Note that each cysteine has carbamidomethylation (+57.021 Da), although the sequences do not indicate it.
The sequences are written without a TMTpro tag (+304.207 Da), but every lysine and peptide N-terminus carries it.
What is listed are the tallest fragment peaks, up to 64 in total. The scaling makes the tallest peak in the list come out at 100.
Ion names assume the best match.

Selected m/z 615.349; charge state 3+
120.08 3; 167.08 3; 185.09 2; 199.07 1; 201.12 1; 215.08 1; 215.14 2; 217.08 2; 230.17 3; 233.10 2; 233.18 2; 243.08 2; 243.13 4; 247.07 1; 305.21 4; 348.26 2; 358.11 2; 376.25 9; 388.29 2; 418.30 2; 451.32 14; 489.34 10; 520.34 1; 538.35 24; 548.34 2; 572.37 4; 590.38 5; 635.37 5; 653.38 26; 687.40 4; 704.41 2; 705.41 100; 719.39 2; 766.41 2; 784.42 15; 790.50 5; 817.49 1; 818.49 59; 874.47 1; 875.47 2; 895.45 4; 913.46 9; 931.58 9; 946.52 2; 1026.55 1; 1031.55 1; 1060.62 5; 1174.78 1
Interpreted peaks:
- 451.32: y1 +K
- 538.35: y2 +S
- 653.38: y3 +D
- 784.42: y4 +M
- 913.46: y5 +E
- 1026.55: y6 +I
- 376.25: b1 +A
- 489.34: b2 +I
- 590.38: b3 +T
- 705.41: b4 +D
- 818.49: b5 +I
- 931.58: b6 +I
- 1060.62: b7 +E
- 520.34: y2-H2O
- 635.37: y3-H2O
- 766.41: y4-H2O
- 895.45: y5-H2O
- 572.37: b3-H2O
- 687.40: b4-H2O
- 348.26: a1
- 790.50: a5
- 199.07: TD-H2O internal
- 215.14: IT internal
- 217.08: TD internal
- 243.13: IE internal
- 247.07: MD internal
- 305.21: cleaved tag
What it could be:
1) AITDIIEMDSK (0.99)
Modifications: only the fixed ones
Molecular formula: C68[13C]14H140N14[15N]4O26S
Calculated monoisotopic mass: 1843.0258 Da
Intensity explained: 90%
Cleavages seen: 10 of 10
From protein: RAB guanine nucleotide exchange factor 1 (Rabgef1, A0A8I6ABA8)
Residues: 295-305
Species: Rattus norvegicus
Residues the ladder does not order: none

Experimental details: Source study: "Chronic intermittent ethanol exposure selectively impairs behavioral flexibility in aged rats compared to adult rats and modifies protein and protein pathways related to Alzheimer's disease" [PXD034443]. Sample from Rattus norvegicus. The sample: material: hippocampus; time: aged (70 weeks old at start); tmt mix: ethanol gavage and water gavage rats; fraction: 2. For digestion, trypsin was used. The instrument used was Q Exactive HF.